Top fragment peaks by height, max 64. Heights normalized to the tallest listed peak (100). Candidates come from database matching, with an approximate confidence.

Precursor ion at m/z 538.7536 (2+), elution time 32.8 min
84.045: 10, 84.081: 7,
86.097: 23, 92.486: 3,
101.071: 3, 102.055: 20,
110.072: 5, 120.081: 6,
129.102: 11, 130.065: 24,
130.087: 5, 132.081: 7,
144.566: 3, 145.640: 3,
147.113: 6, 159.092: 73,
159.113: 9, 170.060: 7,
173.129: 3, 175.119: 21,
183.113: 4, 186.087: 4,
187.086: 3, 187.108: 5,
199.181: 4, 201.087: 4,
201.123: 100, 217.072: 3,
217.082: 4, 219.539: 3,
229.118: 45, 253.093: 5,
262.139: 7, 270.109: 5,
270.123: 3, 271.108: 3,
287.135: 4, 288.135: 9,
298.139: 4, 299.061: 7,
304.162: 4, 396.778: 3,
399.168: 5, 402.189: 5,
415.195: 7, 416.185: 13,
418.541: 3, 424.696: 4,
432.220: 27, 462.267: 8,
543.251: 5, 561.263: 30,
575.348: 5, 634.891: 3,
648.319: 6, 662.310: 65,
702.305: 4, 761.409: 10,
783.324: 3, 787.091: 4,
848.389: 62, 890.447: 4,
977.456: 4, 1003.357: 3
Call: VEWTEQER 99%
Chemical formula: C46H69N13O17
Monoisotopic mass: 1075.4934 Da
Precursor error: -0.7 ppm
Matched intensity: 66%
Bonds covered: 6 of 7
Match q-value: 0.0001
Protein: Hemoglobin beta embryonic-2 (LOC127373149, A0A1L6V011)
Taxon: Dicentrarchus labrax
Order taken from the database: V1-E2
Labelled peaks:
84.045: 10 imm. E-H2O, 84.081: 7 ?,
86.097: 23 ?, 92.486: 3 ?,
101.071: 3 imm. Q, 102.055: 20 imm. E,
110.072: 5 ?, 120.081: 6 ?,
129.102: 11 ?, 130.065: 24 ?,
130.087: 5 ?, 132.081: 7 ?,
144.566: 3 ?, 145.640: 3 ?,
147.113: 6 ?, 159.092: 73 imm. W,
159.113: 9 ?, 170.060: 7 ?,
173.129: 3 ?, 175.119: 21 y1,
183.113: 4 ?, 186.087: 4 ?,
187.086: 3 ?, 187.108: 5 ?,
199.181: 4 ?, 201.087: 4 ?,
201.123: 100 a2, 217.072: 3 ?,
217.082: 4 ?, 219.539: 3 ?,
229.118: 45 b2, 253.093: 5 ?,
262.139: 7 ?, 270.109: 5 ?,
270.123: 3 int. WT-H2O, 271.108: 3 ?,
287.135: 4 y2-NH3, 288.135: 9 int. WT,
298.139: 4 ?, 299.061: 7 ?,
304.162: 4 y2, 396.778: 3 ?,
399.168: 5 ?, 402.189: 5 ?,
415.195: 7 b3, 416.185: 13 y6-NH3^2,
418.541: 3 ?, 424.696: 4 y6^2,
432.220: 27 y3, 462.267: 8 ?,
543.251: 5 y4-H2O, 561.263: 30 y4,
575.348: 5 ?, 634.891: 3 ?,
648.319: 6 ?, 662.310: 65 y5,
702.305: 4 ?, 761.409: 10 ?,
783.324: 3 ?, 787.091: 4 ?,
848.389: 62 y6, 890.447: 4 ?,
977.456: 4 ?, 1003.357: 3 ?

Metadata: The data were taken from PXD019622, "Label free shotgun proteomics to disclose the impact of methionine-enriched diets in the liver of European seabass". The sample was obtained from Dicentrarchus labrax. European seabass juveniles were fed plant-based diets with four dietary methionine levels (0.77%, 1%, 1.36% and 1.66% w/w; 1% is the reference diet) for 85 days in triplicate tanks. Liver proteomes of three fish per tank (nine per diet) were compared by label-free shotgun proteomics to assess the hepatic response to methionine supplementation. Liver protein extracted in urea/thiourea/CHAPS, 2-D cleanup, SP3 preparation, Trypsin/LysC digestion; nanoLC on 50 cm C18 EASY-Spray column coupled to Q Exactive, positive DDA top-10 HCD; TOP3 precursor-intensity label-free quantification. Sample details: material: liver; time: 85 days of feeding. The digestion used trypsin. MS/MS acquired on Q Exactive.